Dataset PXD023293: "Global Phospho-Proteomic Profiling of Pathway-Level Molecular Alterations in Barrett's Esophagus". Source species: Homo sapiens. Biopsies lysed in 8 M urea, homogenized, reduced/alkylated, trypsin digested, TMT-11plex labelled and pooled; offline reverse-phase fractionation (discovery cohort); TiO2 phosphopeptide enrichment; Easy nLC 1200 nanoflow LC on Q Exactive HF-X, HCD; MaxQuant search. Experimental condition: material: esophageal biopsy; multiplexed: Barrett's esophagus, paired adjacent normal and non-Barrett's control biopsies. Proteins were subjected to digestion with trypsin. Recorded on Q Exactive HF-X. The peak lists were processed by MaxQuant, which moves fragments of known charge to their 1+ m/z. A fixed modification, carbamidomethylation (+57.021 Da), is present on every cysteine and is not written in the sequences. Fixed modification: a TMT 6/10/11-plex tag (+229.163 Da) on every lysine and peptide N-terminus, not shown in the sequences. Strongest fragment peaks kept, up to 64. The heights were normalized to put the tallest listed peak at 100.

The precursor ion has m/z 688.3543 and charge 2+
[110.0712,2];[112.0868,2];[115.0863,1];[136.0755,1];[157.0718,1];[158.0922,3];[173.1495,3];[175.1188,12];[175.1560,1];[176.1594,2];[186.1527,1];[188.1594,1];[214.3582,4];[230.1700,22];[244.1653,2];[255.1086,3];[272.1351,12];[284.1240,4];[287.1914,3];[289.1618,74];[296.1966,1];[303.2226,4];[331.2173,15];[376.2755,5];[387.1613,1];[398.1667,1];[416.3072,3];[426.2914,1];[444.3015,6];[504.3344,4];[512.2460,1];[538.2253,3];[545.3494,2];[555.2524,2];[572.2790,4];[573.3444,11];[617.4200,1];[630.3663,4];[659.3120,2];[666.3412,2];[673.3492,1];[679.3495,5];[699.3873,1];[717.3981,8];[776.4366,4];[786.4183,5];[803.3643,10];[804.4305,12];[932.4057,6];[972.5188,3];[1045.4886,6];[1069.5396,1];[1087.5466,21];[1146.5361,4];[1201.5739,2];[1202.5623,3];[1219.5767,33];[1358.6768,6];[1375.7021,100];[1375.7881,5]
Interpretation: TIEGSSPADNR, probability 99%
Monoisotopic mass: 1374.6942 Da; Cleavages seen: 9 of 10; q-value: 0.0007; Protein's organism: Homo sapiens; Measured neutral mass: 1374.694 Da; Order taken from the database: P7-A8
Identified fragments:
mz,ion
1375.70,prec
289.16,y2
230.17,cleaved tag
1087.55,b9
331.22,b1
175.12,y1
272.14,y2-17
804.43,b6
573.34,b3
803.36,y8
717.40,b5
932.41,y9
444.30,b2
1045.49,y10
786.42,b6-18
679.35,prec-18(2+)
284.12,internal PAD
303.22,a1
630.37,b4
776.44,a6
572.28,y5
158.09,y1-17
416.31,a2
972.52,b8
555.25,y5-17
112.09,imm R-17
659.31,y6
545.35,a3
1069.54,b9-18
387.16,y3-17
398.17,internal PADN
699.39,b5-18
426.29,b2-18